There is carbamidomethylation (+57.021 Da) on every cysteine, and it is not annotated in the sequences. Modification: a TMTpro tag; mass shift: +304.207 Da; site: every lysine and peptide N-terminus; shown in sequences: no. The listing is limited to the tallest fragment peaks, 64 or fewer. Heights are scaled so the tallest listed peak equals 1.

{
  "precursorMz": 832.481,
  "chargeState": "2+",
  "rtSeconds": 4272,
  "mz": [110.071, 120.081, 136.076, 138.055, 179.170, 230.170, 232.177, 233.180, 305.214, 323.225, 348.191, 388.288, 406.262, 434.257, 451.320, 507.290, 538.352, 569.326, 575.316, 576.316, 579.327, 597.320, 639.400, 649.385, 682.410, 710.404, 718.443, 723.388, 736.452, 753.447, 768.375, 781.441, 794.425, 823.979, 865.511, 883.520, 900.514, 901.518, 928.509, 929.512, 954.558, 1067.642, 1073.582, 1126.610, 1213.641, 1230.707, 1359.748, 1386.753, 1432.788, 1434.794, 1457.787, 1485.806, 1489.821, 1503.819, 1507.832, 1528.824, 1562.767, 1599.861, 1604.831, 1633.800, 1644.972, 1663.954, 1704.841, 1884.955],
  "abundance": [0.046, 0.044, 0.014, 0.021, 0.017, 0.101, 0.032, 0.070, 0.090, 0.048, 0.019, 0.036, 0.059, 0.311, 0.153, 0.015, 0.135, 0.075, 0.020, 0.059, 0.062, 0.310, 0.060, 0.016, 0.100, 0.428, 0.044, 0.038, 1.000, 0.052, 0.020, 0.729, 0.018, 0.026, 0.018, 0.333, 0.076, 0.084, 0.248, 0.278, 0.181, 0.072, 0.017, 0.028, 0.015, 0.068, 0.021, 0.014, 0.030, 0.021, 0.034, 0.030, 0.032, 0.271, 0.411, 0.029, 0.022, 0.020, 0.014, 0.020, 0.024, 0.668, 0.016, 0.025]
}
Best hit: EYLAFPTSK (almost certain, 99%)
Modified residues: only the fixed ones
Formula: C66[13C]14H124N12[15N]4O21
Calculated mass: 1662.9478 Da
Intensity explained: 77%
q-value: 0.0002
Organism: Rattus norvegicus
Neutral mass: 1662.947 Da
Order not fixed by the main ion series: none
Assignments: 120.081 is F immonium, 136.076 is Y immonium, 305.214 is intact tag, 348.191 is internal YLA, 406.262 is a1, 434.257 is b1, 451.320 is y1, 538.352 is y2, 569.326 is a2, 597.320 is b2, 639.400 is y3, 682.410 is a3, 710.404 is b3, 718.443 is y4-H2O, 736.452 is y4, 753.447 is a4, 781.441 is b4, 865.511 is y5-H2O, 883.520 is y5, 900.514 is a5, 901.518 is a5 isotope, 928.509 is b5, 929.512 is b5 isotope, 954.558 is y6, 1067.642 is y7, 1126.610 is b7, 1213.641 is b8, 1230.707 is y8, 1663.954 is p

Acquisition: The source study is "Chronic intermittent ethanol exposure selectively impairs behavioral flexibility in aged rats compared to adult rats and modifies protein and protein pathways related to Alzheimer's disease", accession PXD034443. Sample: Rattus norvegicus. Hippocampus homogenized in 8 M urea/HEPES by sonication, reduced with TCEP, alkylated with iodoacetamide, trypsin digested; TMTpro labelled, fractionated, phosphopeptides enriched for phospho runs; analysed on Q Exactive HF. Conditions of this sample: material: hippocampus; time: aged (70 weeks old at start); tmt mix: ethanol gavage and water gavage rats; fraction: 11. The protease here was trypsin. Tandem mass spectra were obtained on Q Exactive HF.